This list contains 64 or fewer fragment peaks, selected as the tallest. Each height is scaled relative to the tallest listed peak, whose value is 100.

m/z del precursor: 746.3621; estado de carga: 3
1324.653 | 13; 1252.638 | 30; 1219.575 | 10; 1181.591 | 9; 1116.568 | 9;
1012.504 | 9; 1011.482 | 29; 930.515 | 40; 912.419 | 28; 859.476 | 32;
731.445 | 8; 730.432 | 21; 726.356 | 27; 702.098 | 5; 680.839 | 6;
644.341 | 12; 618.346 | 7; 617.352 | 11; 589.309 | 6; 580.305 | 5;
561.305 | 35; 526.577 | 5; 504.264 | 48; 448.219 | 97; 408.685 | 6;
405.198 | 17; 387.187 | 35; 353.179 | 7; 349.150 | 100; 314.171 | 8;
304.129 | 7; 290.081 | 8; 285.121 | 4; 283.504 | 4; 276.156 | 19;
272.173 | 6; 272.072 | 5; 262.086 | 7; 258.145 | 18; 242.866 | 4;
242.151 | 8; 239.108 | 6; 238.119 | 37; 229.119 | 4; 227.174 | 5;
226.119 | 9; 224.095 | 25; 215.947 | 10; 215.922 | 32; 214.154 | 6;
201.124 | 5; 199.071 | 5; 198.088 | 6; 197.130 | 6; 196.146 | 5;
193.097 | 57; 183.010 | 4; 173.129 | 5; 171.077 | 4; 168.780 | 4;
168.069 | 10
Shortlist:
  [Carbamidomethyl]-YQVITNGGQC[Carbamidomethyl]EAELIVEEK (fair, 75%)
  another sequence or form (speculative, 25%)
Annotation:
276.16 → y2
405.20 → y3
504.26 → y4
617.35 → y5
730.43 → y6
859.48 → y7
930.52 → y8
349.15 → b2
448.22 → b3
561.31 → b4
258.15 → y2-H2O
387.19 → y3-H2O
644.34 → b5-H2O
193.10 → a1
201.12 → int(VE-CO)
227.17 → int(LI)
229.12 → int(VE)
262.09 → int(C[Carbamidomethyl]E-CO)
272.07 → int(C[Carbamidomethyl]E-H2O)
290.08 → int(C[Carbamidomethyl]E)
314.17 → int(AEL)

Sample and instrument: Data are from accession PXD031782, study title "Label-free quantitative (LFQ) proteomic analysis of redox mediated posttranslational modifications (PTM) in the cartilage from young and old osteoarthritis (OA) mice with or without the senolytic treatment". The analysed material came from Mus musculus. Recorded for this sample: strain: C57BL/6; material: knee joint cartilage; health: osteoarthritis (anterior cruciate ligament transection). Cleaved with trypsin. Instrument of acquisition: Q Exactive HF.